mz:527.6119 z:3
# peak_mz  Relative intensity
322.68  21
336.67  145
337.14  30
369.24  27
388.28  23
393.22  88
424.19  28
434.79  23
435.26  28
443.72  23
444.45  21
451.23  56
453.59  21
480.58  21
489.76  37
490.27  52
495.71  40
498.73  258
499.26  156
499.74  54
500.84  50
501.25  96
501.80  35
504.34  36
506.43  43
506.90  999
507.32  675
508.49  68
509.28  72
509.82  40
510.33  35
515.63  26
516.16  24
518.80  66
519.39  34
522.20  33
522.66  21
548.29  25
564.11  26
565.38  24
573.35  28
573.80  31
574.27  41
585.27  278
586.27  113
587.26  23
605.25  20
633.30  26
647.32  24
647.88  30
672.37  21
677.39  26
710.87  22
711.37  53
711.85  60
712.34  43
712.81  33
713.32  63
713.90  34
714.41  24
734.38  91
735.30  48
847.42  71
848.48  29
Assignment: SAEFEK(+304.21)PDPTR, 99%
PTMs: a TMTpro tag on K6 | Explained intensity: 12% | Cleavages seen: 2 of 10 | Source protein: Zinc finger CCHC domain-containing protein 17 (ZCCHC17, Q9NP64) | Location: 170-180 | Taxon: Homo sapiens | Measured neutral mass: 1579.814 Da
Fragment matches: 585.27 [y5+], 435.26 [b4+], 499.26 [b6++], 586.27 [y5+ iso1]

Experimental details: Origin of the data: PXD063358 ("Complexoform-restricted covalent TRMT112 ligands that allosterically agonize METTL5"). Source organism: Homo sapiens. Recorded for this sample: strain: Ramos; material: cells; extract: streptavidin enrichment of probe-labelled proteins (protein-directed ABPP); method: TMT multiplex, MS3, Orbitrap; multiplexed conditions: DMSO or competitors FWG-1A, FWG-1B, FWG-2A, FWG-2B (50 µM, 3 h) followed by alkyne probes FWG-3A, FWG-3B, FWG-4A, FWG-4B (10 µM, 1 h); fraction: 04. Proteins were digested with trypsin. Fragmentation = CID. Fragment tolerance: 0.5 m/z.